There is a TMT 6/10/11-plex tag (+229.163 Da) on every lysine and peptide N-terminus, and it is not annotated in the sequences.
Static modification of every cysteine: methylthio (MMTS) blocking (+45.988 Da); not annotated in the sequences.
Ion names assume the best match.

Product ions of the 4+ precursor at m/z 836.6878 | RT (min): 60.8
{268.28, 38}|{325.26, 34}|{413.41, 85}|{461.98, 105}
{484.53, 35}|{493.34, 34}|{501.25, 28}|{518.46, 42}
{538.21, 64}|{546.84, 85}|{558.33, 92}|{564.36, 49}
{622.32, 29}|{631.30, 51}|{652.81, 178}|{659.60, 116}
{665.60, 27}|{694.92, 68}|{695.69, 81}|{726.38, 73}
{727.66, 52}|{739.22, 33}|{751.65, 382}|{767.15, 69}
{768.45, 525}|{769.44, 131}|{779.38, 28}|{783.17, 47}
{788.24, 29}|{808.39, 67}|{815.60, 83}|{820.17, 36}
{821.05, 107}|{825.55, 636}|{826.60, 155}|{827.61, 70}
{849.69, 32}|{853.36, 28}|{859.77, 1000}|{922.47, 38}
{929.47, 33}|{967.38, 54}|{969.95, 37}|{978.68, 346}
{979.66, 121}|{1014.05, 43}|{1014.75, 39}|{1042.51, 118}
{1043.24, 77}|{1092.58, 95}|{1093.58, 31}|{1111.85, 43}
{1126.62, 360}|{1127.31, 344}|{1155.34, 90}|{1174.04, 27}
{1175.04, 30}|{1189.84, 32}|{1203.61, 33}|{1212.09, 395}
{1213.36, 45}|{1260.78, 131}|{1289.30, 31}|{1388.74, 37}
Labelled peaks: no assignments
Best match: unidentified
Neutral mass: 3342.722 Da

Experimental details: Organism(s): Homo sapiens. Enzyme used for proteolysis: trypsin. Acquisition: CID on Orbitrap Fusion Lumos. Expect fragment mass errors of up to 0.5 m/z.